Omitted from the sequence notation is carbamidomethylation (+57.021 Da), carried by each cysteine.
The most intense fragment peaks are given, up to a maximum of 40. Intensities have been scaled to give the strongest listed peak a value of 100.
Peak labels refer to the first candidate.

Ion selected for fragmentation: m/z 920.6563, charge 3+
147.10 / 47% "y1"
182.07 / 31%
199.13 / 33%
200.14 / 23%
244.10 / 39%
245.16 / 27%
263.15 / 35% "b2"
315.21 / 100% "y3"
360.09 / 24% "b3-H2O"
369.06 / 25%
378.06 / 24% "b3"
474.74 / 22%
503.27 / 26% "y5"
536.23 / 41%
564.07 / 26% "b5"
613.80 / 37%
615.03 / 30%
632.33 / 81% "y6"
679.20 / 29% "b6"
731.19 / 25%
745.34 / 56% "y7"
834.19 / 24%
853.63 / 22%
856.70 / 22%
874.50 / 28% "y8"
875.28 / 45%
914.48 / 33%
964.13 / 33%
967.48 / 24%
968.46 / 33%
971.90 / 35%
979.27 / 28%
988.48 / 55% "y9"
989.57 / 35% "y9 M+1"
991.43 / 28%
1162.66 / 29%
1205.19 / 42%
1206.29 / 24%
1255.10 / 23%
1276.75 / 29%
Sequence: DM(+15.99)DADDS(+79.97)S(+79.97)DDEDGDLNELESTPAK
Estimated confidence: good, 90%
Monoisotopic mass: 2758.9202 Da; Precursor error: +9.7 ppm; Matched intensity: 41%; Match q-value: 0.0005; Residues the ladder does not order: D1-M2, A4-D5, S7-L15, S20-T21, P22-A23

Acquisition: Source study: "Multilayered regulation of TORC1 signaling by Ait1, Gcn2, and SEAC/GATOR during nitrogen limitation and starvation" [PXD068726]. The sample was obtained from Saccharomyces cerevisiae. The digestion used trypsin. Which instrument? Orbitrap Fusion Lumos. MS2 resolution: low (0.5 m/z tolerance).